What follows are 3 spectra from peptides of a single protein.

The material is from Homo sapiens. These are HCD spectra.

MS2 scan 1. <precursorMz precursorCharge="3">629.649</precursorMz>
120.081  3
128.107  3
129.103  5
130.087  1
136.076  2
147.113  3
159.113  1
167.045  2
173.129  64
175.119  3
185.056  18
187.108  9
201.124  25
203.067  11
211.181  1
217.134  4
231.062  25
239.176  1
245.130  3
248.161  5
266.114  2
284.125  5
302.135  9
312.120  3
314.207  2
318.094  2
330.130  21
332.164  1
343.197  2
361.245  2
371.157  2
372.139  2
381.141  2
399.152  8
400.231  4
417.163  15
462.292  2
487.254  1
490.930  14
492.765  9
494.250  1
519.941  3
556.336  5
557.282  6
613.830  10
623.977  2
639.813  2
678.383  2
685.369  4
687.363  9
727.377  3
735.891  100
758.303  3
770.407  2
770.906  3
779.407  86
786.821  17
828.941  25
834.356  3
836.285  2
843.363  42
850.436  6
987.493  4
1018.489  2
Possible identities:
- DDVSPFLEGLEERPQR (confidence 0.99)
Peak identities:
Imm-F	120.081
internal-VS-CO	159.113
y1	175.119
internal-VS	187.108
a2	203.067
internal-PF-CO	217.134
b2	231.062
internal-PF	245.130
a3	302.135
b3-H2O	312.120
b3	330.130
internal-SPF	332.164
b4-H2O	399.152
y3	400.231
b4	417.163
internal-PFLE	487.254
y8(2+)	492.765
y13(3+)	519.941
y4	556.336
y9(2+)	557.282
y10(2+)	613.830
parent-NH3(3+)	623.977
y5	685.369
y11(2+)	687.363
y12-NH3(2+)	727.377
y12(2+)	735.891
y13-H2O(2+)	770.407
y13-H2O(2+) isotope	770.906
y13(2+)	779.407
y14(2+)	828.941

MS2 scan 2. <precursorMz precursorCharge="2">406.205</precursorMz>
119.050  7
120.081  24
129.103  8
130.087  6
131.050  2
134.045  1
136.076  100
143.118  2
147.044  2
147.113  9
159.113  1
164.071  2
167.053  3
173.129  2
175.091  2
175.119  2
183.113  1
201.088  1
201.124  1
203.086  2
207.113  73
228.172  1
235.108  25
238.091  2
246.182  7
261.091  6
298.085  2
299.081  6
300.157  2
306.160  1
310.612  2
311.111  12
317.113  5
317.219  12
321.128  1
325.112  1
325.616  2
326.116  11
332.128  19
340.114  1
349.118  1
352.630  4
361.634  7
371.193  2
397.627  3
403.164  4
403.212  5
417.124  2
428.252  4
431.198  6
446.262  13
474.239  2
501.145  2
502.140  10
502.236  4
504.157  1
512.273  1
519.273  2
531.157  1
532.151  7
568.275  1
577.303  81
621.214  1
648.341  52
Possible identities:
- YAMEAVK (confidence 0.99)
Peak identities:
y1-H2O	129.103
y1-NH3	130.087
Imm-Y	136.076
y1	147.113
internal-AM-CO	175.091
internal-EA	201.088
internal-AM	203.086
a2	207.113
y2-H2O	228.172
b2	235.108
y2	246.182
internal-ME	261.091
internal-EAV	300.157
y3	317.219
internal-AME	332.128
internal-AMEA	403.164
y4-H2O	428.252
internal-MEAV	431.198
y4	446.262
y5	577.303
y6	648.341

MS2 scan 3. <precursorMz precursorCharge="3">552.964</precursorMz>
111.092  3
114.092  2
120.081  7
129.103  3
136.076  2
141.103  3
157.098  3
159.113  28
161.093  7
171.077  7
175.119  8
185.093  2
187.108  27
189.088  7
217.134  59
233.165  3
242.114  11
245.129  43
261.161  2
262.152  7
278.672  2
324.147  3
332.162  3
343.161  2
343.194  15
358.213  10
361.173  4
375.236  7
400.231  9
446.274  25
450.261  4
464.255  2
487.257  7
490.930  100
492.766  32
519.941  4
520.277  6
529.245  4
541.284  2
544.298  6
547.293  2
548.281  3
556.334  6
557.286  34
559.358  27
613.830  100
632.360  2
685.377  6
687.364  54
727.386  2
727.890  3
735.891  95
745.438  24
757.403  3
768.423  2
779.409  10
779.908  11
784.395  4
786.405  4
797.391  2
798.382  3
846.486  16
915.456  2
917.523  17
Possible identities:
- VSPFLEGLEERPQR (confidence 0.99)
Peak identities:
Imm-F	120.081
internal-SP-CO	157.098
a2	159.113
y1	175.119
internal-SP	185.093
b2	187.108
internal-PF-CO	217.134
internal-FL-CO	233.165
internal-PF	245.129
internal-FL	261.161
y4(2+)	278.672
internal-SPF	332.162
y5(2+)	343.194
internal-PFL	358.213
y3	400.231
y7(2+)	464.255
internal-PFLE	487.257
y12(3+)	490.930
y8(2+)	492.766
y13(3+)	519.941
y13(3+) isotope	520.277
parent-NH3(3+)	547.293
y9-H2O(2+)	548.281
y4	556.334
y9(2+)	557.286
y10(2+)	613.830
y5	685.377
y11(2+)	687.364
y12(2+)	735.891
y13(2+)	779.409
y13(2+) isotope	779.908
y6-NH3	797.391

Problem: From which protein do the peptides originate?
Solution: Proteasome subunit alpha type-1 (PSMA1, P25786).

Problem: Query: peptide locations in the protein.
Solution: YAMEAVK (24-30), DDVSPFLEGLEERPQR (227-242), VSPFLEGLEERPQR (229-242).

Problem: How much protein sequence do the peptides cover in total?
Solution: 9% of the protein: 23 of 263 residues.